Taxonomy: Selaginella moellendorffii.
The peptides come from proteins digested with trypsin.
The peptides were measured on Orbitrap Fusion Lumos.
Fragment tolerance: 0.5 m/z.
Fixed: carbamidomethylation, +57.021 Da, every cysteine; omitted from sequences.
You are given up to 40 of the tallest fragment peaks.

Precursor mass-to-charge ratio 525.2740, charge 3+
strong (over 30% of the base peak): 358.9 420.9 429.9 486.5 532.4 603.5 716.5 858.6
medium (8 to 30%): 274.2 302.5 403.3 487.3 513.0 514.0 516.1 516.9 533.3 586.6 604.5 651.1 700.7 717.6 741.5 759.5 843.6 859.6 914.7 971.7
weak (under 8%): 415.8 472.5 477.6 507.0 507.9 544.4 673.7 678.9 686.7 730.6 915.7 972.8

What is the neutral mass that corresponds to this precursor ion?
Result 1572.800 Da; calc: (m/z − 1.00728) × 3.

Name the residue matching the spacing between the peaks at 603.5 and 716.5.
Subtraction gives 113.0, which matches the residue mass of leucine or isoleucine (L/I) (113.1).

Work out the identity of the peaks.
y2 +VR	274.2
y3 +E	403.3
y4 +E	532.4
y5 +A	603.5
y5 2+	302.5
y6 +L	716.5
y6 2+	358.9
b7	759.5
b8 +V	858.6
b8 2+	429.9
b9 +L	971.7
b9 2+	486.5
b11 2+ +AE	586.6
b12 2+ +E	651.1
b13 2+ +V	700.7
b7-H2O	741.5
b8-H2O 2+	420.9
b10-H2O 2+	513.0
y4 isotope	533.3
y5 isotope	604.5
y6 isotope	717.6
b8 isotope	859.6
b9 isotope	972.8

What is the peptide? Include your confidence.
* KVEEGESVLAEEVR - 99%